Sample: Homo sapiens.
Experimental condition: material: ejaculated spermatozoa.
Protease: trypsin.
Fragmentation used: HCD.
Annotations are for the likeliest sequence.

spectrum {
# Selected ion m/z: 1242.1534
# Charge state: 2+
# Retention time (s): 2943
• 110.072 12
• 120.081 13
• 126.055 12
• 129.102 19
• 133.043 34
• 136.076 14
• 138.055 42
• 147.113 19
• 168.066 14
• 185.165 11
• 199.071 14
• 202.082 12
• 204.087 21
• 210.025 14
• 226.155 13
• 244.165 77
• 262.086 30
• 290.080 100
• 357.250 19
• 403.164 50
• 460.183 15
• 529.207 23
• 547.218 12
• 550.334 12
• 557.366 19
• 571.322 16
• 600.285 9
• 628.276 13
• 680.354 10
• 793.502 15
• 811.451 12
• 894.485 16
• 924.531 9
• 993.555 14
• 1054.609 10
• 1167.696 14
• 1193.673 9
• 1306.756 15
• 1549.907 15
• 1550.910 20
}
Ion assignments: 147.11 [y1]; 244.17 [y2]; 357.25 [y3]; 557.37 [y5]; 1054.61 [y9]; 1167.70 [y10]; 1549.91 [y14]; 290.08 [b2]; 403.16 [b3]; 460.18 [b4]; 547.22 [b5]; 129.10 [y1-H2O]; 226.16 [y2-H2O]; 529.21 [b5-H2O]; 628.28 [b6-H2O]; 133.04 [a1]; 262.09 [a2]; 202.08 [int NS]; 110.07 [Imm-H]; 120.08 [Imm-F]; 1550.91 [y14 13C]
Peptide call: C(cam)ELGSVNSSPATIINFHVTVLPK (confidence 0.99)
Source protein: Izumo sperm-egg fusion protein 1 (IZUMO1, Q8IYV9)
Position in protein: 233-255
Species: Homo sapiens
Observed mass: 2482.292 Da
Order not shown by the fragments: C1-E2, V6-S9, P10-I13, N15-V18, T19-V20